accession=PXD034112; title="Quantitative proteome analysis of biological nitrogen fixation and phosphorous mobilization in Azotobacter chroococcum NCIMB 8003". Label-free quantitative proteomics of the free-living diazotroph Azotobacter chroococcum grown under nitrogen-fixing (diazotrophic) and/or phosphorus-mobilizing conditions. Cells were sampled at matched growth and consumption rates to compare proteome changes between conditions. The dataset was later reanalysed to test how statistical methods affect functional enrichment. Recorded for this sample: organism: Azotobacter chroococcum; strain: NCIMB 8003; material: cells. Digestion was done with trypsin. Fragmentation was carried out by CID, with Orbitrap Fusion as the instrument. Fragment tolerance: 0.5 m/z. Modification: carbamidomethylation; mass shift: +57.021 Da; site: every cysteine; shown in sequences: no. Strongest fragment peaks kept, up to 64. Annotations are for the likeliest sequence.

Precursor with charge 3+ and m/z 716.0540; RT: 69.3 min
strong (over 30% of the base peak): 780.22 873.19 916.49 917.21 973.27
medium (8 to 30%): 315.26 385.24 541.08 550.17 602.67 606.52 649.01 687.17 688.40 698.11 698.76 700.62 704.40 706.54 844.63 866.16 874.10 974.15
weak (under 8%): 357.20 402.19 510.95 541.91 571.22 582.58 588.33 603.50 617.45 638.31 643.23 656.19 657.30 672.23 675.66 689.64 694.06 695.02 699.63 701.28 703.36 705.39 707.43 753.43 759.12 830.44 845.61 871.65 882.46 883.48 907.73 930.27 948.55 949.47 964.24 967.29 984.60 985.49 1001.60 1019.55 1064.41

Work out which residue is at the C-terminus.
K = lysine.

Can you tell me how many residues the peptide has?
The peptide is 19 residues long.

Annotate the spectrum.
y8 984.60
y9^2 550.17
y10^2 606.52
y12^2 706.54
y13^2 780.22
y14^2 844.63
y15^2 873.19
y16^2 916.49
y17^2 973.27
y18^3 687.17
b3 315.26
b4 402.19
b6 588.33
y3-18 357.20
y9-18^2 541.08
b4-17 385.24
b6-17 571.22
y8+i 985.49

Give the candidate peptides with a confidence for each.
SNLSGEFTVINPYLVHDLK, probability 0.99

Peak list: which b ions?
b3, b4 and b6.

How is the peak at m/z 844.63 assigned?
Ion: y14^2. m/z: 844.63. Corresponds to the last 14 residues (EFTVINPYLVHDLK), charge 2+.

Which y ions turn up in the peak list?
y8, y9, y10, y12, y13, y14, y15, y16, y17 and y18.

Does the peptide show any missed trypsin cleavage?
The peptide contains none.